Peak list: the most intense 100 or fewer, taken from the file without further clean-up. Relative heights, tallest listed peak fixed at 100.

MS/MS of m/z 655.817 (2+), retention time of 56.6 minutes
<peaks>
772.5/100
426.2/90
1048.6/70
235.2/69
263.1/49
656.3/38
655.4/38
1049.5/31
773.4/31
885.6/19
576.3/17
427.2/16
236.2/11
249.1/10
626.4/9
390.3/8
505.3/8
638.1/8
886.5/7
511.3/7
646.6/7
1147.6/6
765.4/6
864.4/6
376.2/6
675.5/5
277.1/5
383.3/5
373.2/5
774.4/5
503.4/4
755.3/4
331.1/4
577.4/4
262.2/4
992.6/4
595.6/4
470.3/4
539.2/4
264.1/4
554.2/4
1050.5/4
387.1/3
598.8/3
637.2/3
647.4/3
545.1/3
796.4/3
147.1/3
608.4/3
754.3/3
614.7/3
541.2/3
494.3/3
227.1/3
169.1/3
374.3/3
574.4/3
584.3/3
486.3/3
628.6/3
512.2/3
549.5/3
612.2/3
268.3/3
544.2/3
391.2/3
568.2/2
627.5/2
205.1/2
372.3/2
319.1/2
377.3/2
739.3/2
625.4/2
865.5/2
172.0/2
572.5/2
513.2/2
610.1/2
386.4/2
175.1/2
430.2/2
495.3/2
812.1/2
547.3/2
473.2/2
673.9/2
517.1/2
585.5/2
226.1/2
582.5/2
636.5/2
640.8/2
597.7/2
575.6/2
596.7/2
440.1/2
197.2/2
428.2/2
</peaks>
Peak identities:
147.1 y1 +K
262.2 y2 +D
390.3 y3 +Q
505.3 y4 +D
576.3 y5 +A
675.5 y6 +V
772.5 y7 +P
885.6 y8 +L
1048.6 y9 +M[Dioxidation]
263.1 b2 +YV
426.2 b3 +M[Dioxidation]
539.2 b4 +L
636.5 b5 +P
372.3 y3-H2O
373.2 y3-NH3
235.2 a2
511.3 a4
391.2 y3 iso1
427.2 b3 iso1
577.4 y5 iso1
773.4 y7 iso1
886.5 y8 iso1
Peptide call: YVM[Dioxidation]LPVADQDK
Reliability: highly likely, 90%
Calculated mass: 1309.6224 Da
Share of listed intensity explained: 59%
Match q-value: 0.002
Measured neutral mass: 1309.619 Da

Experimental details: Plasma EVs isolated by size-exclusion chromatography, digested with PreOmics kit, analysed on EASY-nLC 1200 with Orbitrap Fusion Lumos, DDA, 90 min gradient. Experimental condition: material: plasma extracellular vesicles. Digestion protease: trypsin. Instrument = Orbitrap Fusion Lumos; fragmentation = HCD. Low-resolution MS/MS; allow 0.5 m/z on fragment masses.